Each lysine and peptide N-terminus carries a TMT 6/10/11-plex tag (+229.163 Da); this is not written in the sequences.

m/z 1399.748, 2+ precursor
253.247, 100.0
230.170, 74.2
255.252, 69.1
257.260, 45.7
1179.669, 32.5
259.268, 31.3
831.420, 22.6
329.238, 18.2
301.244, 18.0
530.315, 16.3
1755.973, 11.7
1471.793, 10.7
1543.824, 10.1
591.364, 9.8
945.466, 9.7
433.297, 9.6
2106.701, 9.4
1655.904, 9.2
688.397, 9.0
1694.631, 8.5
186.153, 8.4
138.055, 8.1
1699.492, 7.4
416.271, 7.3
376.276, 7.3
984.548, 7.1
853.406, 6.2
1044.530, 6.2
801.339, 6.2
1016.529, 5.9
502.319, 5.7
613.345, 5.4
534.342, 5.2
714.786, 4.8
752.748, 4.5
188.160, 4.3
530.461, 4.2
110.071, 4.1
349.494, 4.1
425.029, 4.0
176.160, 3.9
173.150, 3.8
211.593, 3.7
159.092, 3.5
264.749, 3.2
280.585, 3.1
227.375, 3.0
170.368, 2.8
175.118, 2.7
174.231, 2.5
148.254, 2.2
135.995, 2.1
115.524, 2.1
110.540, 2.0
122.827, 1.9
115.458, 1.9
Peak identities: [(376.276, "y1 +K"), (433.297, "y2 +G"), (534.342, "y3 +T"), (591.364, "y4 +G"), (1471.793, "y11"), (1655.904, "y13 +LA"), (984.548, "y16^2 +NVV"), (329.238, "b1 +V"), (416.271, "b2 +S"), (530.315, "b3 +N"), (831.420, "b5 +WD"), (945.466, "b6 +N"), (1044.530, "b7 +V"), (301.244, "a1"), (502.319, "a3"), (1016.529, "a7"), (159.092, "immonium W"), (230.170, "tag ion")]
Top candidate: VSNWDNVVLAYEPVWAIGTGK, carrying a sodium ion in place of a proton (+21.982 Da) at an undetermined site
Confidence: strong
From protein: Triose-phosphate isomerase (KIW84_057850, A0A9D5ANH2) | Species: Pisum sativum

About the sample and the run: The sample derives from Lathyrus oleraceus subsp. oleraceus. Yellow pea seeds were treated with radio frequency processing and the protein isolate was analysed by TMT-labelled global proteomics. Runs are fractions of two TMT plexes; the mixed conditions are labelled within each run. Sample details: material: seed protein isolate. The digesting enzyme was trypsin. Source instrument: Q Exactive.